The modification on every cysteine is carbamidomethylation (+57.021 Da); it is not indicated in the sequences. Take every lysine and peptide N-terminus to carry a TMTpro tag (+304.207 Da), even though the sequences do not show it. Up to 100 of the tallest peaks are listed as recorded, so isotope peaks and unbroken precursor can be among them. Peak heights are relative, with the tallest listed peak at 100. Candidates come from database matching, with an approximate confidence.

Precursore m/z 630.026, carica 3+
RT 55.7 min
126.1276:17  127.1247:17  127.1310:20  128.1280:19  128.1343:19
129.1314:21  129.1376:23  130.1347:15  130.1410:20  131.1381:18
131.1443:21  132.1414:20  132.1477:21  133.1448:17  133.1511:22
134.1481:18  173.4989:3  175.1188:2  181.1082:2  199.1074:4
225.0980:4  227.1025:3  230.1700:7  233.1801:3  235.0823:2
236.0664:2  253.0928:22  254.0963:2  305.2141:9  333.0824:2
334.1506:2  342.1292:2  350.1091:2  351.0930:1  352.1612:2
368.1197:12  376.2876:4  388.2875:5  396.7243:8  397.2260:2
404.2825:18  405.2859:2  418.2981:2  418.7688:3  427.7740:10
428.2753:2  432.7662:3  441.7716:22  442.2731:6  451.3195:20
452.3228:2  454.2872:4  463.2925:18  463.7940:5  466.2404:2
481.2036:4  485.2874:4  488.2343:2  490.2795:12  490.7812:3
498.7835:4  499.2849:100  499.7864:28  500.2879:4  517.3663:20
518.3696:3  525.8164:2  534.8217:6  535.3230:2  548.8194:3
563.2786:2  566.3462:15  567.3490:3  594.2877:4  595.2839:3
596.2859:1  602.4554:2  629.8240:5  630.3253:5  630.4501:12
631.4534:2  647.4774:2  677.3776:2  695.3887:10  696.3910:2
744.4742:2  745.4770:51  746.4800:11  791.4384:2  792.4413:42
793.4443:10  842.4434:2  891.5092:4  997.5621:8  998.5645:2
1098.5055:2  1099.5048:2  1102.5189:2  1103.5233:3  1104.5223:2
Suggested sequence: VLLDHDVPEDK
Confidence in the match: 0.99
Modified residues: only the fixed ones
Chemical formula: C72[13C]14H140N16[15N]4O26
Theoretical neutral mass: 1887.0599 Da
Cleavages seen: 9 of 10
Neutral mass: 1887.056 Da
Stretches of unproven order: L3-D4
Ion assignments: 126.1276 (reporter) | 127.1247 (reporter) | 127.1310 (reporter) | 128.1280 (reporter) | 128.1343 (reporter) | 129.1314 (reporter) | 129.1376 (reporter) | 130.1347 (reporter) | 130.1410 (reporter) | 131.1381 (reporter) | 131.1443 (reporter) | 132.1414 (reporter) | 132.1477 (reporter) | 133.1448 (reporter) | 133.1511 (reporter) | 134.1481 (reporter) | 199.1074 (int. PE-CO) | 225.0980 (int. DH-CO) | 227.1025 (int. PE) | 253.0928 (int. DH) | 254.0963 (int. DH 13C) | 305.2141 (tag ion) | 342.1292 (int. PED) | 352.1612 (int. HDV) | 368.1197 (int. DHD) | 376.2876 (a1) | 396.7243 (y4^2) | 397.2260 (y4^2 13C) | 404.2825 (b1) | 405.2859 (b1 13C) | 432.7662 (b5-H2O^2) | 441.7716 (b5^2) | 442.2731 (b5^2 13C) | 451.3195 (y1) | 452.3228 (y1 13C) | 481.2036 (int. LDHD) | 490.2795 (b6-H2O^2) | 490.7812 (b6-H2O^2 13C) | 499.2849 (b6^2) | 499.7864 (b6^2 13C) | 500.2879 (b6^2 13C2) | 517.3663 (b2) | 518.3696 (b2 13C) | 548.8194 (b7^2) | 566.3462 (y2) | 567.3490 (y2 13C) | 602.4554 (a3) | 677.3776 (y3-H2O) | 695.3887 (y3) | 696.3910 (y3 13C) | 745.4770 (b4) | 746.4800 (b4 13C) | 792.4413 (y4) | 793.4443 (y4 13C) | 891.5092 (y5) | 997.5621 (b6) | 998.5645 (b6 13C)

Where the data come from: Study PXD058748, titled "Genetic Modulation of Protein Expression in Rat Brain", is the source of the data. Taxonomy: Rattus norvegicus. Sample details: material: whole brain. Enzyme: trypsin. Instrument: Orbitrap Fusion; fragmentation: HCD.